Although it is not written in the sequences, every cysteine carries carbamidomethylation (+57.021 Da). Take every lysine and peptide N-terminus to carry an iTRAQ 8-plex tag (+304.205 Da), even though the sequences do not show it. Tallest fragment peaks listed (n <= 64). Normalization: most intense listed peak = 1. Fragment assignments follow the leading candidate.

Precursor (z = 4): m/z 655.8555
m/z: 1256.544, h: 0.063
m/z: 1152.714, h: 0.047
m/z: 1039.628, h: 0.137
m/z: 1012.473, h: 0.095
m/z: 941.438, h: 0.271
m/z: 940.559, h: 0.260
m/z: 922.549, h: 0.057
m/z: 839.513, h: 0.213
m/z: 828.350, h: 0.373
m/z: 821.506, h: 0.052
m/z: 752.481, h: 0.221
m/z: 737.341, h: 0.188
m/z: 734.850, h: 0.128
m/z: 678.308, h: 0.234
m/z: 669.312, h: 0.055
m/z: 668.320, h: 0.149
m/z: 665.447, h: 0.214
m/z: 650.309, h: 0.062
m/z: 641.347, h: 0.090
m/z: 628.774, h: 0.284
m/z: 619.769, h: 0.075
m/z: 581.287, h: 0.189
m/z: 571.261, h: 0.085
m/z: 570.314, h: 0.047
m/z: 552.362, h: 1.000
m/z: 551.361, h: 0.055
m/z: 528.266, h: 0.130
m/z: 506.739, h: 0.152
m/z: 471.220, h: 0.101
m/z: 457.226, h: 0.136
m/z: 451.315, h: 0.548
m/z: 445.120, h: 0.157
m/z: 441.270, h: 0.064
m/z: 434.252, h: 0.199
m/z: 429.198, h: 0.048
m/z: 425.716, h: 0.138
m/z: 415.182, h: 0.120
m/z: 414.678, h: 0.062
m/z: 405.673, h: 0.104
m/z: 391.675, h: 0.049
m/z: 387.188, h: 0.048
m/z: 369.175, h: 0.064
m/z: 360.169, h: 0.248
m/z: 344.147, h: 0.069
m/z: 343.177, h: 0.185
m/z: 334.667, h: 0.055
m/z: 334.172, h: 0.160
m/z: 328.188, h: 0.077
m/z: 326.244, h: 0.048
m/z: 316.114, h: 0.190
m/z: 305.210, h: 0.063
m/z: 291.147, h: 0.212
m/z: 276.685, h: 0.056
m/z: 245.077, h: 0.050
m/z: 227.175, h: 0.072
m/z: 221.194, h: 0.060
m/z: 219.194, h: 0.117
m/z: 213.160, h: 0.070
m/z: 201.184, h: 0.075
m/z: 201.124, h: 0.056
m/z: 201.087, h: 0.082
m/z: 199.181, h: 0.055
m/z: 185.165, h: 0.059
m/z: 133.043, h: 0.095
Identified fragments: 133.043 (imm. C(cam)); 185.165 (VI-CO internal); 199.181 (II-CO internal); 201.087 (AE internal); 201.124 (VT internal); 213.160 (VI internal); 227.175 (II internal); 245.077 (ED internal); 276.685 (y_2++); 305.210 (whole tag); 316.114 (AED internal); 326.244 (VII internal); 328.188 (DVI internal); 344.147 (EDV internal); 415.182 (AEDV internal); 429.198 (IAED internal); 434.252 (b_1); 441.270 (DVII internal); 451.315 (y_1); 457.226 (EDVI internal); 552.362 (y_2); 581.287 (b_2); 650.309 (b_3-H2O); 665.447 (y_3); 668.320 (b_3); 669.312 (b_3 M+1); 752.481 (y_4); 821.506 (y_5-H2O); 828.350 (b_4); 839.513 (y_5); 922.549 (y_6-H2O); 940.559 (y_6); 941.438 (b_5); 1012.473 (b_6); 1039.628 (y_7); 1152.714 (y_8); 1256.544 (b_8)
Proposed sequence: EM[Oxidation]SCIAEDVIIVTSSLTK - very high
Modified residues: oxidation on M2; Formula: C98[13C]14H194N26[15N]2O38S2; Explained intensity: 63%; Bonds covered: 15 of 17; Neutral mass: 2619.393 Da; Order not fixed by the main ion series: E7-D8, V9-I10

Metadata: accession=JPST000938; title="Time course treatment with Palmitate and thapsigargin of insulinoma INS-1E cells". The analysed material came from Rattus rattus. The digest was prepared with trypsin. The fragmentation method was HCD, and the measurements were made on LTQ Orbitrap Velos.